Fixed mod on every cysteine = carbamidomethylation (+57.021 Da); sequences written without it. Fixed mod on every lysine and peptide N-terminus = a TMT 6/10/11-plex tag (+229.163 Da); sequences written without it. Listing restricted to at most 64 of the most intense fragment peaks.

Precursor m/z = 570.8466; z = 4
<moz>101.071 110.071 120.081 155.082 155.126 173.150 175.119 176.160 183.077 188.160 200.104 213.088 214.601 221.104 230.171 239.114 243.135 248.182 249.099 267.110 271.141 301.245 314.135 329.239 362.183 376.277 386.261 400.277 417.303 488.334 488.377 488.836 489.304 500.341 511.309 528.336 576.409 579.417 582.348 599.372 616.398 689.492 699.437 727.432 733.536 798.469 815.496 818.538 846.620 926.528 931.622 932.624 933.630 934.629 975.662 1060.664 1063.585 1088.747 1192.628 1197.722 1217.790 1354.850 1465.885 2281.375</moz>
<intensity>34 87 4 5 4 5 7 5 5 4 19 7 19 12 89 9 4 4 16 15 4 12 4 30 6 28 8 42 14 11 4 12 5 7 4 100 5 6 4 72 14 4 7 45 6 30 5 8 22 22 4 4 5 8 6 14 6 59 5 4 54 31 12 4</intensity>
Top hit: VAQAQAQHELEIKK
P(correct): 99%
Not ruled out: -
Monoisotopic mass: 2279.3570 Da
Mass error: +0.1 ppm
Share of listed intensity explained: 81%
Cleavages seen: 13 of 13
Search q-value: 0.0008
Protein's organism: Homo sapiens
Neutral mass: 2279.357 Da
Identified fragments:
528.34  b3
230.17  whole tag
110.07  immonium H
599.37  b4
1088.75  y5
1217.79  y6
727.43  b5
400.28  b2
101.07  immonium Q
1354.85  y7
798.47  b6
329.24  b1
376.28  y1
926.53  b7
846.62  y3
200.10  AQ internal
249.10  HE-18 internal
267.11  HE internal
301.25  a1
488.84  y4^2 isotope
1465.89  y8-17
488.33  y4^2
239.11  HE-28 internal
500.34  a3
699.44  a5
1063.59  b8
733.54  y2
975.66  y4
1192.63  b9
511.31  b3-17
582.35  b4-17
271.14  AQA internal
243.14  EL internal

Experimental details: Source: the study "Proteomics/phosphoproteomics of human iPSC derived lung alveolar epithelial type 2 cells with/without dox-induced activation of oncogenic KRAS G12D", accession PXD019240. The sample was taken from Homo sapiens. Conditions of this sample: strain: iPSC line with NKX2-1 GFP and SFTPC tdTomato reporters; material: iPSC-derived alveolar epithelial type 2 cells; genotype: doxycycline-inducible KRAS G12D in AAVS1; extract: whole proteome; tmt mix: doxycycline vs vehicle. Enzyme: trypsin. The mass spectrometer was Q Exactive HF-X. Peaks come from MaxQuant's processed lists, in which most multiply charged fragments are given as 1+.